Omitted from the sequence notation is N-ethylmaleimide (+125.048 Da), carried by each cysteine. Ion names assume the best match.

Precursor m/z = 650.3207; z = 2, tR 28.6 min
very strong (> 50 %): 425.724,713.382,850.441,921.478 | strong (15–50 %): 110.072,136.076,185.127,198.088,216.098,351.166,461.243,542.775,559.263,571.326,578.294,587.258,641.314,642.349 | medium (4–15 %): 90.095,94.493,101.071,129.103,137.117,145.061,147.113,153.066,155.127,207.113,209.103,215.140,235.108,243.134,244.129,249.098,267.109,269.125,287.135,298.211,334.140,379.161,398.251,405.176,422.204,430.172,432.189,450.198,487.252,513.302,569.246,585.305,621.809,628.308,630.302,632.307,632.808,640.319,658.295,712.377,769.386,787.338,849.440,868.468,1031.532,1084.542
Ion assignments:
y1 +R(+10) 185.127
y2 +L 298.211
y4 +NT 513.302
y5 +E 642.349
y6 +A 713.382
y7 +H 850.441
y7^2 425.724
y8 +A 921.478
y8^2 461.243
y9 +Y 1084.542
y9^2 542.775
y10^2 +A 578.294
y11^2 +S 621.809
b2 +GS 145.061
b3 +A 216.098
b4 +Y 379.161
b5 +A 450.198
b6 +H 587.258
b7 +A 658.295
b8 +E 787.338
b3-H2O 198.088
b5-H2O 432.189
b6-H2O 569.246
a4 351.166
a5 422.204
a6 559.263
a7 630.302
parent-H2O^2 641.314
internal-AY-CO 207.113
internal-AH 209.103
internal-TL 215.140
internal-AY 235.108
imm(H) 110.072
imm(Y) 136.076
Candidate sequences: {"GSAYAHAENTLR(+10)": "99%"}
Modifications: a heavy SILAC label on R12; Mass error: +2.0 ppm; Explained intensity: 79%; Protein's organism: Drosophila melanogaster; Residues the ladder does not order: N9-T10

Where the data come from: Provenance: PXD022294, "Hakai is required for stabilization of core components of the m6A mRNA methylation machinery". Origin (species): Drosophila melanogaster. Sample details: strain: S2R+; material: cells; silac mix: Hakai knockdown (heavy) vs lacZ control knockdown (light), forward. The digesting enzyme was trypsin. How were the spectra acquired? On Q Exactive Plus, using HCD.